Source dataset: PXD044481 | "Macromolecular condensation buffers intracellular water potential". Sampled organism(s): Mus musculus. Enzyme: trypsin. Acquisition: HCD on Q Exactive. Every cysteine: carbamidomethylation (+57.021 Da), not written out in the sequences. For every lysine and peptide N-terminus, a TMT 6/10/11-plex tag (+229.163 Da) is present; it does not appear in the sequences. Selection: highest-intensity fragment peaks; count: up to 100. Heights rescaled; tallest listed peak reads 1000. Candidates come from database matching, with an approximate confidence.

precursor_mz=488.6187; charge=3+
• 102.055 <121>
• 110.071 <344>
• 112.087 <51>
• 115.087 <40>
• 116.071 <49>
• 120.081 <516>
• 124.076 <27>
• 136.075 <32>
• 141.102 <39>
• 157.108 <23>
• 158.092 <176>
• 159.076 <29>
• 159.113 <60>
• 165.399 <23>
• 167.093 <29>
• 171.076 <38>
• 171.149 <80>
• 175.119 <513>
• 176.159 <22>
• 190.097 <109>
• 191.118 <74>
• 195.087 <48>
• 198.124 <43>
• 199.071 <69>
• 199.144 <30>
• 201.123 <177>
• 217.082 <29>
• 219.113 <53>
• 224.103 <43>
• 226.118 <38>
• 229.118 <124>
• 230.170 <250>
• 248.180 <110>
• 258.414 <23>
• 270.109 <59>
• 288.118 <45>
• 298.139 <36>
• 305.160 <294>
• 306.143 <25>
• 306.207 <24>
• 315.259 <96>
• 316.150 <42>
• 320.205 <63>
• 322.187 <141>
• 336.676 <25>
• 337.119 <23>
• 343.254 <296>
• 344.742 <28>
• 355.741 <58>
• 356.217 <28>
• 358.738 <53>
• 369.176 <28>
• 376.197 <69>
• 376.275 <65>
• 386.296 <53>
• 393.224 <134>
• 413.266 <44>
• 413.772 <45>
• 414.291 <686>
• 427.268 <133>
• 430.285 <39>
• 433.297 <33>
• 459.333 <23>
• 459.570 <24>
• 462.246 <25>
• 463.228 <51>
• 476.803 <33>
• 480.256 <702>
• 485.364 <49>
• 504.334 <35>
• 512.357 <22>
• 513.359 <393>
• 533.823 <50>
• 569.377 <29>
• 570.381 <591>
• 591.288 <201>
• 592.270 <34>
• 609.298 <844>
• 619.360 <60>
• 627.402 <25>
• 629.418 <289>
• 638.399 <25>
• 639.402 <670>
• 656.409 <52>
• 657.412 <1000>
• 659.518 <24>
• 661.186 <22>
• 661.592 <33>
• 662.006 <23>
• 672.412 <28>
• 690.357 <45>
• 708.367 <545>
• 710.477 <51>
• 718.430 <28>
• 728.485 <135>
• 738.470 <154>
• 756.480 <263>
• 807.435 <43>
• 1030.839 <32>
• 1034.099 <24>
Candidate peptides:
#1 LAVGSVVESAFR | 0.99
Modifications: only the fixed ones | Formula: C63[13C]4H111N16[15N]O19 | Calculated monoisotopic mass: 1462.8347 Da | Cleavages seen: 11 of 11 | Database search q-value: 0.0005 | Protein match: Podocan (Podn, Q7TQ62) | Order not shown by the fragments: none
Ion assignments:
102.055 imm E
112.087 imm R-NH3
120.081 imm F
157.108 y(1)-H2O
158.092 y(1)-NH3
159.076 int SA
171.149 int VV-CO
175.119 y(1)
191.118 int AF-CO
199.071 int ES-H2O
199.144 int VV
201.123 int VE-CO
217.082 int ES
219.113 int AF
229.118 int VE
230.170 tag ion
270.109 int ESA-H2O
288.118 int ESA
298.139 int VES-H2O
305.160 y(2)-NH3
306.143 int SAF
315.259 a(1)
316.150 int VES
322.187 y(2)
343.254 b(1)
376.197 y(3)-NH3
386.296 a(2)
393.224 y(3)
414.291 b(2)
462.246 y(4)-H2O
463.228 y(4)-NH3
480.256 y(4)
485.364 a(3)
513.359 b(3)
570.381 b(4)
591.288 y(5)-H2O
592.270 y(5)-NH3
609.298 y(5)
629.418 a(5)
639.402 b(5)-H2O
657.412 b(5)
690.357 y(6)-H2O
708.367 y(6)
728.485 a(6)
738.470 b(6)-H2O
756.480 b(6)
807.435 y(7)